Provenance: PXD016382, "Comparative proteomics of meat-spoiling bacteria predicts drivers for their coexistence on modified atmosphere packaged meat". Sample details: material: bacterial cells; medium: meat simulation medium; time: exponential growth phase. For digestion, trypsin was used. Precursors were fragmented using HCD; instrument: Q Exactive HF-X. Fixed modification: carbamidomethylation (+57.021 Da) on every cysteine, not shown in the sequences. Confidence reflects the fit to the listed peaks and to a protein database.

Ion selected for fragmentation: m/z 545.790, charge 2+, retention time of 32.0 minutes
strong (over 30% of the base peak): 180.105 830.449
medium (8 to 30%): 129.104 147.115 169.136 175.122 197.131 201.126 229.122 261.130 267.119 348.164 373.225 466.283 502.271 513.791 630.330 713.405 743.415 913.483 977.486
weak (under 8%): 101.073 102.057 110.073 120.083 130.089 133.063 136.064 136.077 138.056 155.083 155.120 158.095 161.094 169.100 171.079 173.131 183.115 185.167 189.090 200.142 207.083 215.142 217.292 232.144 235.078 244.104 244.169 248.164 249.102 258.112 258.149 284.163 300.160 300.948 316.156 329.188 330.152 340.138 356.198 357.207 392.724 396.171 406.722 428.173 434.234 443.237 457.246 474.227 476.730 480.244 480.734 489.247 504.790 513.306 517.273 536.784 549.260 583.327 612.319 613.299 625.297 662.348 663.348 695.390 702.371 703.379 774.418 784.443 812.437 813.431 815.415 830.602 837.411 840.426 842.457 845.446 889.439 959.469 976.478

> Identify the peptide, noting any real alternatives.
{"IM[Oxidation]SLQEPTR": 0.99}

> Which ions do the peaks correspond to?
830.449: y7 | 261.130: b2 | 630.330: y5 | 373.225: y3 | 175.122: y1 | 513.791: prec-CH4SO²⁺ | 502.271: y4 | 743.415: y6 | 977.486: y8 | 201.126: SL internal | 348.164: b3 | 197.131: b2-CH4SO | 913.483: y8-CH4SO | 330.152: b3-H2O | 536.784: prec-H2O²⁺ | 489.247: y8²⁺ | 812.437: y7-H2O | 235.078: M[Oxidation]S internal | 480.244: y8-H2O²⁺ | 480.734: y8-NH3²⁺ | 173.131: SL-CO internal | 815.415: b7 | 356.198: y3-NH3 | 613.299: y5-NH3 | 457.246: y8-CH4SO²⁺ | 101.073: imm Q | 284.163: b3-CH4SO | 443.237: b4-H2O | 102.057: imm E | 959.469: y8-H2O | 612.319: y5-H2O | 406.722: y7-H2O²⁺ | 158.095: y1-NH3 | 183.115: SL-H2O internal | 258.112: QE internal | 207.083: M[Oxidation]S-CO internal | 329.188: SLQ internal

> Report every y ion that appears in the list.
y1, y3, y4, y5, y6, y7 and y8.

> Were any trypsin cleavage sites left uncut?
None.

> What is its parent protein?
Tryptophan--tRNA ligase (trpS, A0A1D2LWH5, Brochothrix thermosphacta), residues 184 to 192.